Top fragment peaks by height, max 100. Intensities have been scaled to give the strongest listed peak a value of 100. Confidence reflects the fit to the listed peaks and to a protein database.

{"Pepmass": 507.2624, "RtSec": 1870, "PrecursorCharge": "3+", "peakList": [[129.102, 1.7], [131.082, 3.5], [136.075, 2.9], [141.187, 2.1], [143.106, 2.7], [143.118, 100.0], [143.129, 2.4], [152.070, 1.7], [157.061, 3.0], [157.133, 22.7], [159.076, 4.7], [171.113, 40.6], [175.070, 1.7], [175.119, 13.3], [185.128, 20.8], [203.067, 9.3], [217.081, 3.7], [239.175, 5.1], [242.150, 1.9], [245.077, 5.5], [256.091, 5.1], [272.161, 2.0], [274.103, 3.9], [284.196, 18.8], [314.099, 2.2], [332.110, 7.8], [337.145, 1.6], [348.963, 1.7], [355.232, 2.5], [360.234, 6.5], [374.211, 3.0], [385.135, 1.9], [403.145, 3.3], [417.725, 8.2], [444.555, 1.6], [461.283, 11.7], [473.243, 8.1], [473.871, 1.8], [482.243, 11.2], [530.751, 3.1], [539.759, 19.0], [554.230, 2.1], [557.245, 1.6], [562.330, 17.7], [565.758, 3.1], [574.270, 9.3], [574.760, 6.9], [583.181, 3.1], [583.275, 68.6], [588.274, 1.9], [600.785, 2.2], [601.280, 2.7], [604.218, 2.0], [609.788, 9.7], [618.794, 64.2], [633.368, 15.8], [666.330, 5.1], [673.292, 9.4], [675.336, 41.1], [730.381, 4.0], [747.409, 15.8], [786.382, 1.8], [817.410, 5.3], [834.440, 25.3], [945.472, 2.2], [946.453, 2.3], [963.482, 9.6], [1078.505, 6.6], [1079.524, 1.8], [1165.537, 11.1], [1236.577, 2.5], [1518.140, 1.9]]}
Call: GILASDESNATTGKR (0.99)
Mods: none
Elemental formula: C61H106N20O25
Share of listed intensity explained: 91%
Bond coverage: 12 of 14
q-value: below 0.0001
Source protein: Fructose-bisphosphate aldolase (AXG93_684s1190, A0A176W6T7)
Position in protein: 104-118
Species: Marchantia polymorpha
Order not shown by the fragments: G1-I2, G13-K14
Peaks accounted for: [(131.08, "int(AS-CO)"), (143.12, "a2"), (157.13, "int(LA-CO)"), (159.08, "int(AS)"), (171.11, "b2"), (175.07, "int(SD-CO)"), (175.12, "y1"), (185.13, "int(LA)"), (203.07, "int(SD)"), (217.08, "int(ES)"), (245.08, "int(DE)"), (256.09, "int(ASD-H2O)"), (272.16, "int(LAS)"), (274.10, "int(ASD)"), (284.20, "b3"), (314.10, "int(SDE-H2O)"), (332.11, "int(SDE)"), (355.23, "b4"), (360.23, "y3"), (374.21, "y7++"), (403.15, "int(ASDE)"), (417.73, "y8++"), (461.28, "y4"), (473.24, "y9-H2O++"), (482.24, "y9++"), (530.75, "y10-H2O++"), (539.76, "y10++"), (562.33, "y5"), (574.27, "y11-H2O++"), (574.76, "y11-NH3++"), (583.28, "y11++"), (609.79, "y12-H2O++"), (618.79, "y12++"), (633.37, "y6"), (666.33, "y13-H2O++"), (675.34, "y13++"), (730.38, "y7-NH3"), (747.41, "y7"), (817.41, "y8-NH3"), (834.44, "y8"), (945.47, "y9-H2O"), (946.45, "y9-NH3"), (963.48, "y9"), (1078.51, "y10"), (1165.54, "y11"), (1236.58, "y12")]

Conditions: The sample material stems from Marchantia polymorpha. Conditions of this sample: run type: fraction series; material: thallus with rhizoids; pooled conditions: Tak-1, Tak-2, Mpfer-1, Mpmri-1; extract: strong cation exchange fractionation; fraction: SCX fraction 8. The proteins underwent trypsin digestion. Spectra were recorded on Q Exactive Plus using HCD fragmentation.